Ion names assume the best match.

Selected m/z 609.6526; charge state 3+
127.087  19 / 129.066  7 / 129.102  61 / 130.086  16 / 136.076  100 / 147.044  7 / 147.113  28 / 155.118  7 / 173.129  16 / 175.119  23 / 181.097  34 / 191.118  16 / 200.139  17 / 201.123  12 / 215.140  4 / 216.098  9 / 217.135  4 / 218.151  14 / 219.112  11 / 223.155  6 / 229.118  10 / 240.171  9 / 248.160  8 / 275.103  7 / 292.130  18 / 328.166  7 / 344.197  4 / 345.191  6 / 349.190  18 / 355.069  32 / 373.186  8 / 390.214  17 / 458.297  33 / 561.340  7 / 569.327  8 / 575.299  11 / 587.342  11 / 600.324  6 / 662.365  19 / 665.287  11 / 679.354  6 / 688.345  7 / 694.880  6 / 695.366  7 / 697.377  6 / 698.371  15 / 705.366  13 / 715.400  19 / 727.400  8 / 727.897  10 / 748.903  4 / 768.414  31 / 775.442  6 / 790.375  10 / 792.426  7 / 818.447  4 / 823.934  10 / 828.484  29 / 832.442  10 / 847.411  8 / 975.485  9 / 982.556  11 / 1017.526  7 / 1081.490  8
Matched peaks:
y1 147.11
y2 218.15
y3 349.19
y5 561.34
y12^2 694.88
y13^2 768.41
y14^2 832.44
b2 292.13
b8 1081.49
y1-H2O 129.10
y1-NH3 130.09
y2-H2O 200.14
y2-NH3 201.12
y14-NH3^2 823.93
b2-NH3 275.10
int(LVM) 344.20
immonium Y 136.08
Top candidate: YQFLREEDGKLVMAK
Confidence: 99%
Modifications: none
Calculated monoisotopic mass: 1825.9397 Da
Mass error: -2.0 ppm
Matched intensity: 40%
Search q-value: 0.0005
From protein: Profilin (DPMN_048050, A0A9D4I3M4)
Protein positions: 75-89
Taxon: Dreissena polymorpha
Observed mass: 1825.936 Da
Stretches of unproven order: L4-D8, G9-K10, L11-V12

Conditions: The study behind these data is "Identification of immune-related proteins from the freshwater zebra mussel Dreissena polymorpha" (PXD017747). Organism of origin: Dreissena polymorpha. For digestion, trypsin was used. The data come from Q Exactive HF.